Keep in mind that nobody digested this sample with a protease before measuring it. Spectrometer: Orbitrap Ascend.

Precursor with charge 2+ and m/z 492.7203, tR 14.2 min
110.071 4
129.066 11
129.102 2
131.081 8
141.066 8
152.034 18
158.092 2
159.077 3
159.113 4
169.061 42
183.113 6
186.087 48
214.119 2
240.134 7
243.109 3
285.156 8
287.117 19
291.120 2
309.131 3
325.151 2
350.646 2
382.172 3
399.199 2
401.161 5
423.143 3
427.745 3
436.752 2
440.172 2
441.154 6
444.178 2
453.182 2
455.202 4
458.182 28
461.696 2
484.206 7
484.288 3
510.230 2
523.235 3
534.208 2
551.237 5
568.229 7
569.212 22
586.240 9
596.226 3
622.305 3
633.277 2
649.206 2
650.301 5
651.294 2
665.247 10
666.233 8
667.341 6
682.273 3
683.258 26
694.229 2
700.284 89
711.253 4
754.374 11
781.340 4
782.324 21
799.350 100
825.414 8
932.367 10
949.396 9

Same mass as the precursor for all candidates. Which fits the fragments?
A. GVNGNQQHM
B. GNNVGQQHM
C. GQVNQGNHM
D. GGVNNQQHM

C
The b and y ions that match come to 1 for A, 1 for B, 10 for C and 2 for D.

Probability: 0.99
Matched peaks:
110.071  immonium H
158.092  a2
169.061  b2-NH3
186.087  b2
214.119  internal VN
243.109  internal NQ
285.156  b3
287.117  y2
309.131  internal GNH
350.646  y6²⁺
382.172  b4-NH3
399.199  b4
401.161  y3
440.172  y4-H2O
441.154  y4-NH3
458.182  y4
484.206  parent-NH3²⁺
510.230  b5-NH3
569.212  y5-NH3
586.240  y5
683.258  y6-NH3
700.284  y6
782.324  y7-NH3
799.350  y7